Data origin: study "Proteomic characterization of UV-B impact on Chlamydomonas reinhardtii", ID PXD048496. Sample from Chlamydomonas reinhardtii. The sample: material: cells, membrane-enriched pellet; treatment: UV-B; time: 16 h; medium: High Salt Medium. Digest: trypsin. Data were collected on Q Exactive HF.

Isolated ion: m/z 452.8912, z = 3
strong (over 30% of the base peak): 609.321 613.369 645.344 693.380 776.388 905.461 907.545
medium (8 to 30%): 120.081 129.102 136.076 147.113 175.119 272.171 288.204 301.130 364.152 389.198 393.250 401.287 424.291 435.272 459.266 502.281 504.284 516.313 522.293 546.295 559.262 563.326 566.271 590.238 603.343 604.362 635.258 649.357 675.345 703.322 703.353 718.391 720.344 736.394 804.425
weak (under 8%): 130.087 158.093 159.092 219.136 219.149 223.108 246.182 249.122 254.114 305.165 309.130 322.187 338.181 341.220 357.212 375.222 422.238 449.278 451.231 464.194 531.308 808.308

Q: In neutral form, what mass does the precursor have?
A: By the relation M = (m/z − 1.00728) × 3, M is 1355.652 Da.

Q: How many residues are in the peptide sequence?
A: 11 residues long.

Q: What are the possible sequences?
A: {"YYHGNLSEFVK": "99%"}

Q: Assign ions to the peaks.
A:
m/z 120.081: imm(F)
m/z 129.102: y1-H2O
m/z 130.087: y1-NH3
m/z 136.076: imm(Y)
m/z 147.113: y1
m/z 246.182: y2
m/z 305.165: y5(2+)
m/z 309.130: b5-H2O(2+)
m/z 393.250: y3
m/z 464.194: b3
m/z 504.284: y4-H2O
m/z 522.293: y4
m/z 609.321: y5
m/z 635.258: b5

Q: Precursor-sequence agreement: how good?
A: A theoretical m/z of 452.8909 puts the error at +0.6 ppm.

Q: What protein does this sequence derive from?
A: Elongation factor EF-3 (CHLRE_14g615950v5, A0A2K3CXL2), residues 716 to 726.

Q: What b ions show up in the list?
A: b3 and b5.